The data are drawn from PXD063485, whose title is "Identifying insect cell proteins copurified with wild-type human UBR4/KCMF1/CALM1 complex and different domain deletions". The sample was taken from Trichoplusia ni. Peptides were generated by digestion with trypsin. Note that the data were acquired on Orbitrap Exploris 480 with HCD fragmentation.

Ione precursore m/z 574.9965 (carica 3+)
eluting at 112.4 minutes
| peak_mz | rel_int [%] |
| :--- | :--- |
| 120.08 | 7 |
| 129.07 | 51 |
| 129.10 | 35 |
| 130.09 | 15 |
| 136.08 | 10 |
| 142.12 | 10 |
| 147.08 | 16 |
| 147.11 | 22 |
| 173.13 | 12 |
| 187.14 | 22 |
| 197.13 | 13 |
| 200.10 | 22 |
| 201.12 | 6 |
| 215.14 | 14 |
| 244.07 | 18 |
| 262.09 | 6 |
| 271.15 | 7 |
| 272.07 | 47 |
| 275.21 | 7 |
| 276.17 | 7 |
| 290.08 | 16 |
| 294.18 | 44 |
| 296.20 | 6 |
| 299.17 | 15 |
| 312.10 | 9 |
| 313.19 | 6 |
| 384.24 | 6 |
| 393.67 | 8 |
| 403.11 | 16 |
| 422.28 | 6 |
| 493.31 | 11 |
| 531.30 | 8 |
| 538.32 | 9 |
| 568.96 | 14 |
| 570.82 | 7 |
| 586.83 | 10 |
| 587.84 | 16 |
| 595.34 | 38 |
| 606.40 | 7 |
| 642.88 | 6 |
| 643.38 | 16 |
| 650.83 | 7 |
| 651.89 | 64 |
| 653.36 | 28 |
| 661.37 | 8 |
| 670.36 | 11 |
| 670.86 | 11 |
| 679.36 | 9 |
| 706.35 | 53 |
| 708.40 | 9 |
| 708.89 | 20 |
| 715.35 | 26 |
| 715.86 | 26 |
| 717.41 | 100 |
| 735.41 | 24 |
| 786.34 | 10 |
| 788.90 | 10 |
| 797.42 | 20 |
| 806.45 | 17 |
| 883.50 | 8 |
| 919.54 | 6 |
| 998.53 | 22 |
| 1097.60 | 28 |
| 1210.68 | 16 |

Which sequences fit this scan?
  LTVAQIVDNYLAFKK, very high

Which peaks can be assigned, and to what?
y1-H2O = 129.10, y9 = 1097.60, a2 = 187.14, y1 = 147.11, y8 = 998.53, y10 = 1210.68, y1-NH3 = 130.09, b2 = 215.14, b2-H2O = 197.13, y4 = 493.31, immonium Y = 136.08, y7 = 883.50, y11-NH3++ = 661.37, immonium F = 120.08, y5 = 606.40, y2 = 275.21, y3 = 422.28, b3-H2O = 296.20